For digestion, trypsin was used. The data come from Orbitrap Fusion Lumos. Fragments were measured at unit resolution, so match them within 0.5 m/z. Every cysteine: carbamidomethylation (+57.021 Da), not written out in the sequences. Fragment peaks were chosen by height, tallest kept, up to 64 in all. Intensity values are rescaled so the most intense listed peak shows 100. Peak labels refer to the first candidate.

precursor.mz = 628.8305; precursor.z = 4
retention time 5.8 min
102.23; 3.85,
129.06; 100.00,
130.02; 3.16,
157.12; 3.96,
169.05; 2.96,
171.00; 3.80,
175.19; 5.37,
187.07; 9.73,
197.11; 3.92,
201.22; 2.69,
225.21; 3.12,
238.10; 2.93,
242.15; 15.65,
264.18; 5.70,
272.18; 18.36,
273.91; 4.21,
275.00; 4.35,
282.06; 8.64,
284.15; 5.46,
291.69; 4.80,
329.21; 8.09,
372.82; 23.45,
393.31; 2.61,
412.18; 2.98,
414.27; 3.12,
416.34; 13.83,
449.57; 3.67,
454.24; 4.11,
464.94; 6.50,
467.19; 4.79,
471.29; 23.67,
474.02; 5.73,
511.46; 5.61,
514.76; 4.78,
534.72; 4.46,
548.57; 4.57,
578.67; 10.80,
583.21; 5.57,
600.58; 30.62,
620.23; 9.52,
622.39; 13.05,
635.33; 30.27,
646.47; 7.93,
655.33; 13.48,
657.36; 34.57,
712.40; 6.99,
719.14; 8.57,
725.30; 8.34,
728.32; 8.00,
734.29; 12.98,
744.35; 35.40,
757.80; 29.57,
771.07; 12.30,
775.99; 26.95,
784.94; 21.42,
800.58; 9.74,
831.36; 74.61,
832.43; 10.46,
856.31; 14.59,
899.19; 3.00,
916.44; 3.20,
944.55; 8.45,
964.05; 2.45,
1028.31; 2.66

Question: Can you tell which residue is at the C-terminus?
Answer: Arginine, symbol R.

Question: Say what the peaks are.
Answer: 175.19 -> y1 +R; 272.18 -> y2 +P; 471.29 -> y4 +AK; 600.58 -> y5 +E; 657.36 -> y6 +G; 329.21 -> y6^2; 744.35 -> y7 +S; 372.82 -> y7^2; 831.36 -> y8 +S; 416.34 -> y8^2; 944.55 -> y9 +L; 622.39 -> y12^2 +PTT; 757.80 -> y22^3; 242.15 -> b2 +IK; 414.27 -> b4 +GD; 635.33 -> b12^2; 734.29 -> b14^2 +PT; 784.94 -> b15^2 +T; 157.12 -> y1-H2O; 454.24 -> y4-NH3; 225.21 -> b2-NH3; 467.19 -> b5-H2O; 725.30 -> b14-H2O^2; 775.99 -> b15-H2O^2; 800.58 -> y23^3 or y15-NH3^2; 832.43 -> y8 13C

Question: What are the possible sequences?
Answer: IKGDAVGRVDEEPTTLSSGEAKPR (almost certain)

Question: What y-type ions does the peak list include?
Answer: y1, y2, y4, y5, y6, y7, y8, y9, y12 and y22.